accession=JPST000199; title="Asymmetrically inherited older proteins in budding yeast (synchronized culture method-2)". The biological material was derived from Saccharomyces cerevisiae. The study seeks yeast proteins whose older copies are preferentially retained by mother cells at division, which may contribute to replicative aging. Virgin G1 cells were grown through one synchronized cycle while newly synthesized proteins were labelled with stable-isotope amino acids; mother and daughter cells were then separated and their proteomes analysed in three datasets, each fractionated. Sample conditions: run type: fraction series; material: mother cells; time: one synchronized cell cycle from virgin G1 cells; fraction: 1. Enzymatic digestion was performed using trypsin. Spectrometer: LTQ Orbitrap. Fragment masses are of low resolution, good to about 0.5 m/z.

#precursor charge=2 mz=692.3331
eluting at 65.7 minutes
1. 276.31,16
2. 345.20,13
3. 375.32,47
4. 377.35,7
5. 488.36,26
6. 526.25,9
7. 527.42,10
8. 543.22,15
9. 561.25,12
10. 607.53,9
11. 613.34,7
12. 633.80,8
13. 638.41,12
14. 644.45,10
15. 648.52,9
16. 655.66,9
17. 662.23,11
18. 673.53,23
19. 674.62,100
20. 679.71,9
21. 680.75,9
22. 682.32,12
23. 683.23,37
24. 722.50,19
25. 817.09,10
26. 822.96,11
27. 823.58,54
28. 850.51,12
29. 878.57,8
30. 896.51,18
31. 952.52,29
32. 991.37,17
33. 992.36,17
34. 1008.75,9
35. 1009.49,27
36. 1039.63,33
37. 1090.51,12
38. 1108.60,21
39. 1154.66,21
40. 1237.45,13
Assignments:
607.53 y5
722.50 y6
823.58 y7
952.52 y8
1039.63 y9
1154.66 y10
345.20 b3
561.25 b5
662.23 b6
543.22 b5-H2O
683.23 precursor-H2O^2+
Interpretation: DNDSETDLIVEK[+6.0201] (0.99)
Mods: a heavy SILAC label on K12 | Molecular formula: C50[13C]6H92N14O26 | Error: +0.6 ppm | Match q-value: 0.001 | Protein match: YAP1-binding protein 1 (YBP1, P38315) | Species: Saccharomyces cerevisiae | Observed mass: 1382.652 Da | Residues the ladder does not order: D1-N2, L8-K12